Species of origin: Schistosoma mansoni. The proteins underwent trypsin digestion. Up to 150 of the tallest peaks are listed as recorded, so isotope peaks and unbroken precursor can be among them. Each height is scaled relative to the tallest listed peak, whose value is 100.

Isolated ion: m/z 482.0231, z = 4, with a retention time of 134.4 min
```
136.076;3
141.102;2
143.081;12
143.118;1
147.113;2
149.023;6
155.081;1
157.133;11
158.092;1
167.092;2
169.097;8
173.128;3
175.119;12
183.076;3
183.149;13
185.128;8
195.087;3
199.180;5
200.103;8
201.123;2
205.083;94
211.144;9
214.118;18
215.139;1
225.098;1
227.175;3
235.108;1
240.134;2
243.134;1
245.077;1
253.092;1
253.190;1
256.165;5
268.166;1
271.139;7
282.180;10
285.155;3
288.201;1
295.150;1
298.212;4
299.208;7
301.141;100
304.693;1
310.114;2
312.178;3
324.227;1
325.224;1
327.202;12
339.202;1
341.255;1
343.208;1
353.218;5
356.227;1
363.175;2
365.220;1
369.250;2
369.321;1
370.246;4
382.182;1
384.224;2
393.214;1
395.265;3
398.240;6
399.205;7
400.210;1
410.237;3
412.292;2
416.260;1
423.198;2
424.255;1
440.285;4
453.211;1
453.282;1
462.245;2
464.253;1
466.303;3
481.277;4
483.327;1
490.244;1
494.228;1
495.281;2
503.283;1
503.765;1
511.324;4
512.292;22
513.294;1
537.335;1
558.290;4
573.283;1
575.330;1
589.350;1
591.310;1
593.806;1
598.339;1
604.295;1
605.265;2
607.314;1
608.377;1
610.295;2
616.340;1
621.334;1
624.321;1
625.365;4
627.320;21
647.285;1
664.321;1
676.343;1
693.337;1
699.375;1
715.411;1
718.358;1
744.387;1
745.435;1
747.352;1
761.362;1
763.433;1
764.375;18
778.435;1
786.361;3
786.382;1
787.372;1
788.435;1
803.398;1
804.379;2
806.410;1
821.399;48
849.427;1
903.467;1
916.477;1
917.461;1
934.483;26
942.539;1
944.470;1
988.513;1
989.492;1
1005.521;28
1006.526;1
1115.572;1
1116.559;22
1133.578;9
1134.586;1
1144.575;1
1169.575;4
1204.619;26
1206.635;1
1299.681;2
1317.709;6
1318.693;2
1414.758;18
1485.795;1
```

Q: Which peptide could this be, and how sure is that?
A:
- AAALIAPLAQALGHDLSHR: 99%

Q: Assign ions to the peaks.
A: 175.119 y1, 312.178 y2, 399.205 y3, 512.292 y4, 627.320 y5, 764.375 y6, 821.399 y7, 934.483 y8, 1005.521 y9, 1133.578 y10, 1204.619 y11, 1317.709 y12, 1414.758 y13, 1485.795 y14, 143.081 b2, 214.118 b3, 327.202 b4, 440.285 b5, 511.324 b6, 608.377 b7, 158.092 y1-NH3, 295.150 y2-NH3, 382.182 y3-NH3, 610.295 y5-NH3, 747.352 y6-NH3, 804.379 y7-NH3, 916.477 y8-H2O, 917.461 y8-NH3, 1115.572 y10-H2O, 1116.559 y10-NH3, 558.290 y10-H2O²⁺, 593.806 y11-H2O²⁺, 1299.681 y12-H2O, 299.208 a4, 412.292 a5, 483.327 a6, 141.102 internal AP-CO, 157.133 internal AL-CO, 167.092 internal GH-CO, 169.097 internal AP, 173.128 internal LS-CO, 183.149 internal PL-CO, 185.128 internal AL, 195.087 internal GH, 199.180 internal LI-CO, 200.103 internal AQ, 201.123 internal LS, 211.144 internal PL, 225.098 internal SH, 227.175 internal LI, 253.092 internal HD, 256.165 internal AAL, 271.139 internal AQA, 282.180 internal IAP, 298.212 internal ALI, 310.114 internal GHD, 353.218 internal APLA, 369.250 internal AALI, 384.224 internal LAQA, 395.265 internal LIAP, 410.237 internal PLAQ, 423.198 internal LGHD, 453.211 internal HDLS, 481.277 internal PLAQA, 400.210 y3 M+1, 513.294 y4 M+1, 1006.526 y9 M+1, 1134.586 y10 M+1

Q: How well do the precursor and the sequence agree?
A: The error is -0.5 ppm relative to the theoretical m/z of 482.0233.

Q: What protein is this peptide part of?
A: Protein kinase (A0A3Q0KIA3), residues 145 to 163.

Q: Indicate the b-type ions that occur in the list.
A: b2, b3, b4, b5, b6 and b7.